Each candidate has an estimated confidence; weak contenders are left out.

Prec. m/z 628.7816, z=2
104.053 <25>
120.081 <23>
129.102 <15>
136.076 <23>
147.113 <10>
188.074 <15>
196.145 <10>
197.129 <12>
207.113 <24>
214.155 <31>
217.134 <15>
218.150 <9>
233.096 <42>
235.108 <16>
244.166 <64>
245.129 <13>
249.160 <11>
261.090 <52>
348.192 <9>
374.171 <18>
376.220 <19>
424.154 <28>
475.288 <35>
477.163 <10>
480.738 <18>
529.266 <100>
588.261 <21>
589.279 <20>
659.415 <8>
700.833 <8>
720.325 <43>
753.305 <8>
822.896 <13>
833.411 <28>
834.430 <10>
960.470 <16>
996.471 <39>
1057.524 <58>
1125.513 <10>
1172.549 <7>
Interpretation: MEYLMTEDPK
Certainty: 99%
PTMs: none
Error: +1.7 ppm
Share of listed intensity explained: 44%
Cleavages seen: 7 of 9
Protein match: Zinc-dependent metalloprotease (Celly_0681, F0RBB3)
Precursor neutral mass: 1255.549 Da
Order not shown by the fragments: T6-D8
Labelled peaks: 244.166 is y(2), 261.090 is b(2), 720.325 is y(6), 233.096 is a(2), 996.471 is y(8), 424.154 is b(3), 833.411 is y(7), 104.053 is immonium M, 136.076 is immonium Y, 589.279 is y(5), 129.102 is y(1)-18, 147.113 is y(1), 1125.513 is y(9), 477.163 is internal MTED

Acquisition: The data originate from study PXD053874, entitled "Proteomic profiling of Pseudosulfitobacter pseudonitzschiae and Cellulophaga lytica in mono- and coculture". Species in the dataset: Cellulophaga lytica and Pseudosulfitobacter pseudonitzschiae. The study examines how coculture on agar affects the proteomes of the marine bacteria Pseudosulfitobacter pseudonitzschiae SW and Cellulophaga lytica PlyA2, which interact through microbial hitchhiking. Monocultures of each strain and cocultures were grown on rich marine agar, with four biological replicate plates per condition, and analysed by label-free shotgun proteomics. Conditions of this sample: material: cells from agar colonies; medium: RMAR agar (1.2% agar). The sample was digested using trypsin. Which instrument and fragmentation? Orbitrap Exploris 480 and HCD.